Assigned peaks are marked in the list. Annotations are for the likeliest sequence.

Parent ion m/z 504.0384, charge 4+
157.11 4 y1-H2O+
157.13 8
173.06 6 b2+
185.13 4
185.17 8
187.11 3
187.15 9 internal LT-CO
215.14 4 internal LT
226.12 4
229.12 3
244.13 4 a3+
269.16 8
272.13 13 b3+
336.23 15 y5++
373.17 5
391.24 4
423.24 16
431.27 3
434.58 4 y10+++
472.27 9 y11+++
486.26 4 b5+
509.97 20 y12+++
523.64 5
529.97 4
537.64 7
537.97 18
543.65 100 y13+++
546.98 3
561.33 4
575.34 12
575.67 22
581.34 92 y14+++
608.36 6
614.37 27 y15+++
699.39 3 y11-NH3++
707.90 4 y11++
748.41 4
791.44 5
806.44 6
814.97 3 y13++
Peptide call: GDVLTLLESEREARRLR
How sure: 90%
Calculated monoisotopic mass: 2012.1127 Da | Bonds covered: 7 of 16 | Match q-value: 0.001 | From protein: Small ribosomal subunit protein eS28 (RPS28, P62857) | Taxon: Homo sapiens | Residues the ladder does not order: G1-D2, E8-E12, A13-R17

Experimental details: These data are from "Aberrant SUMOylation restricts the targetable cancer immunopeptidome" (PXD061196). Organism: Homo sapiens. The study asks how aberrant SUMOylation shapes the HLA class-I immunopeptidome of lymphoma and other cancer cells. A panel of lymphoma cell lines was profiled by HLA-I ligandomics, and selected lines were treated with the SUMOylation inhibitor subasumstat (TAK-981), IFN-gamma or both. This deposit holds a single HLA class-I ligand run from one untreated panel cell line. Experimental condition: strain: Karpas-1106P; material: cells (cell line); health: primary mediastinal large B-cell lymphoma; extract: HLA class-I bound peptides (W6/32 immunopurification). No protease was added before measurement. The fragmentation method was HCD, and the measurements were made on Q Exactive.